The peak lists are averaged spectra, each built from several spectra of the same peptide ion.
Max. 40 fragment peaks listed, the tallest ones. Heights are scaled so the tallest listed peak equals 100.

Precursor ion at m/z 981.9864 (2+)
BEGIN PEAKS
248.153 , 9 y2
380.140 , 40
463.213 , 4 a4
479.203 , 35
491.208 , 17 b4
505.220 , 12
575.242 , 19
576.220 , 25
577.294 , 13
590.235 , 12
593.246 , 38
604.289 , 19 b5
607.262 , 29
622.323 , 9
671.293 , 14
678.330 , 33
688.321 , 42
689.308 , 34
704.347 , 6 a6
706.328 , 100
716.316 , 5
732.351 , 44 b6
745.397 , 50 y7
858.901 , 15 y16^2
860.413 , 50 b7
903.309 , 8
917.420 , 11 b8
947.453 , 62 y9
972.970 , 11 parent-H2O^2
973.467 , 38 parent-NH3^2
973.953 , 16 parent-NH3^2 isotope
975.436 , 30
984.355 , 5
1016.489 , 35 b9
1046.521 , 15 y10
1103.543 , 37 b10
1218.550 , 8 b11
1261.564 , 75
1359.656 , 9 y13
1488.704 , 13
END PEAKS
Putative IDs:
1. FVDELQQGVSDPDATLTK (prob. 0.99)
PTMs: none; Formula: C85H135N21O32; Stretches of unproven order: F1-V2, D3-E4, P12-L16, T17-K18

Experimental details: Organism: Zea mays. Fragmentation used: CID.